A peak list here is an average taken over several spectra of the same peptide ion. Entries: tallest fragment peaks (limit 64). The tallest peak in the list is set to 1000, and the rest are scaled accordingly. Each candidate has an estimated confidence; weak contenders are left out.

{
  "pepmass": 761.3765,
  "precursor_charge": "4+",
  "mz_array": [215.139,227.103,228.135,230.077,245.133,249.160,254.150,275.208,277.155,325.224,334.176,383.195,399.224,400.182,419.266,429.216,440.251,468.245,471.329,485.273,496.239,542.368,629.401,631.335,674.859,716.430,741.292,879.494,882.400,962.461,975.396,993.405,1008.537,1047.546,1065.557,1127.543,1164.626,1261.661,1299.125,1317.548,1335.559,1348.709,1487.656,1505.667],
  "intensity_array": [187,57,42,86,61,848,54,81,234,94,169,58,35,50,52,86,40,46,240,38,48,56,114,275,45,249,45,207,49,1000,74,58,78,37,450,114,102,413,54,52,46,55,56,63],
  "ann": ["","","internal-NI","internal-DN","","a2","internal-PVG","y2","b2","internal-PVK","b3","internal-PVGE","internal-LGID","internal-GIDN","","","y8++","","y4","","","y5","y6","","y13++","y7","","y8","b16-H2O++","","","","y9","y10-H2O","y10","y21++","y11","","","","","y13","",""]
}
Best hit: YLGIDNISFNHDGTFSPVGEYSSAPVKK
Reliability: 0.99
Elemental formula: C138H204N34O44
Calculated monoisotopic mass: 3041.4771 Da
Share of listed intensity explained: 57%

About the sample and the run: The sample was taken from Escherichia coli. The spectra were recorded with HCD fragmentation.